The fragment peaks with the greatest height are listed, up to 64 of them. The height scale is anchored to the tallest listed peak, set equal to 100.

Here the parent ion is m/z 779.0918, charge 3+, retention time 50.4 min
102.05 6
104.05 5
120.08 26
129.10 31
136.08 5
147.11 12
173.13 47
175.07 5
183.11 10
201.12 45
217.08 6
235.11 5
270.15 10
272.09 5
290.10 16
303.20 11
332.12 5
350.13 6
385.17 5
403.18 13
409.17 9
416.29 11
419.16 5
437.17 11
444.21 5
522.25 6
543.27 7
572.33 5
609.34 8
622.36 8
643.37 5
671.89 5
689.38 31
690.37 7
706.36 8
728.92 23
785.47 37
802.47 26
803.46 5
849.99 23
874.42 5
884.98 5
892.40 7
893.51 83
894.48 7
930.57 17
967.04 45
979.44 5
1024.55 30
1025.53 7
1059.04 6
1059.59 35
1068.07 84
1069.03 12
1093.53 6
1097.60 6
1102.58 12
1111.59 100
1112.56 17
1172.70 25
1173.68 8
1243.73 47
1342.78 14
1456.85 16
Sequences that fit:
1) ISSDFSELNVALEKLGSEIGVK	secure
Modifications: none
Elemental formula: C103H171N25O36
Monoisotopic mass: 2334.2319 Da
Error: +9.3 ppm
Share of listed intensity explained: 85%
Cleavages seen: 18 of 21
Protein: UPF0237 protein MMP0657 (MMP0657, Q6LZH1)
Residues: 54-75
Precursor neutral mass: 2334.254 Da
Labelled peaks: 102.05 imm. E, 120.08 imm. F, 129.10 y1-H2O, 147.11 y1, 173.13 a2, 175.07 int. SS, 183.11 b2-H2O, 201.12 b2, 217.08 int. SE, 235.11 int. FS, 270.15 b3-H2O, 272.09 int. SSD-H2O, 290.10 int. SSD, 303.20 y3, 385.17 b4-H2O, 403.18 b4, 416.29 y4, 437.17 int. SSDF, 444.21 int. SELN, 622.36 y12^2+, 671.89 y13^2+, 689.38 y7, 728.92 y14^2+, 785.47 y15^2+, 802.47 y8, 849.99 y16^2+, 884.98 y17-NH3^2+, 893.51 y17^2+, 930.57 y9, 967.04 y18^2+, 1024.55 y19^2+, 1059.04 y20-H2O^2+, 1059.59 y10, 1068.07 y20^2+, 1102.58 y21-H2O^2+, 1111.59 y21^2+, 1172.70 y11, 1243.73 y12, 1342.78 y13, 1456.85 y14

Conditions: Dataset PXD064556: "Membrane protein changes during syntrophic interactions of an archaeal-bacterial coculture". Species in the dataset: Nitratidesulfovibrio vulgaris str. Hildenborough and Methanococcus maripaludis S2. Experimental condition: treatment: monoculture; material: whole cells; medium: CCMA medium, anaerobic, 37 °C; time: stationary phase. The protease here was trypsin. Acquired on Orbitrap Exploris 480 with HCD.